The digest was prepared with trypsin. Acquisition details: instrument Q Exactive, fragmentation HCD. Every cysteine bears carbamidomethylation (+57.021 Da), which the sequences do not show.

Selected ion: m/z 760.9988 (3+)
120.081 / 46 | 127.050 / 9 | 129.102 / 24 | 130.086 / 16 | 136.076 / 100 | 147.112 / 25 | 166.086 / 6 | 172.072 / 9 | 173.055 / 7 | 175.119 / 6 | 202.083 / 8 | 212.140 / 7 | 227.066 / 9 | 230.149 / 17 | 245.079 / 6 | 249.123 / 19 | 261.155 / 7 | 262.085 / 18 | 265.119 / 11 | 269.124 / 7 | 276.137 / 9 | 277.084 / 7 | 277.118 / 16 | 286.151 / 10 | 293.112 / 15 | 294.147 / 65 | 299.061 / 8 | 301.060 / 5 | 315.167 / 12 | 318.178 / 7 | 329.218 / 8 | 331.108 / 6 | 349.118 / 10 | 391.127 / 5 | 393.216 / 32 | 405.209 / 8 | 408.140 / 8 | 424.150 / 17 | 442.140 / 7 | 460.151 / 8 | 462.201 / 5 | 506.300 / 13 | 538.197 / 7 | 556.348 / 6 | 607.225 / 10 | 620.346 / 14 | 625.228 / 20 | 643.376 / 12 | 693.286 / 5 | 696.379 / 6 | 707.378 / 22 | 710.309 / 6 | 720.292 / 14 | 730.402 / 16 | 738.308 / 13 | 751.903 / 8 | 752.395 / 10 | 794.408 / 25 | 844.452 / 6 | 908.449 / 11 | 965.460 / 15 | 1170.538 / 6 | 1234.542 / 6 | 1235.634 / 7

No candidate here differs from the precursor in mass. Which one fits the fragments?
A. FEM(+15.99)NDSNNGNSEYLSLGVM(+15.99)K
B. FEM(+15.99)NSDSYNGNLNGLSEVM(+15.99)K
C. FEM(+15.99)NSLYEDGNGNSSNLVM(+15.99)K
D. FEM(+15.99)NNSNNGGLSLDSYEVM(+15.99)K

FEM(+15.99)NSLYEDGNGNSSNLVM(+15.99)K, candidate C. Ion matches (b and y): 6 for A, 7 for B, 14 for C and 6 for D.

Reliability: almost certain, 99%
Fragment assignments: 120.081 Imm-F, 129.102 y1-H2O, 130.086 y1-NH3, 136.076 Imm-Y, 147.112 y1, 172.072 int(GN), 173.055 int(DG), 202.083 int(NS), 227.066 int(ED-H2O), 230.149 y2-CH4SO, 245.079 int(ED), 249.123 a2, 262.085 int(M(+15.99)N), 265.119 int(YE-CO), 276.137 y2-H2O, 277.084 int(EM(+15.99)), 277.118 b2, 293.112 int(YE), 294.147 y2, 315.167 int(NSL), 329.218 y3-CH4SO, 331.108 int(M(+15.99)NS-H2O), 349.118 int(M(+15.99)NS), 391.127 int(EM(+15.99)N), 393.216 y3, 408.140 int(YED), 424.150 b3, 462.201 int(M(+15.99)NSL), 506.300 y4, 538.197 b4, 556.348 y5-CH4SO, 607.225 b5-H2O, 620.346 y5, 625.228 b5, 643.376 y6-CH4SO, 707.378 y6, 738.308 b6, 794.408 y7, 844.452 y8-CH4SO, 908.449 y8, 965.460 y9, 1234.542 y12-NH3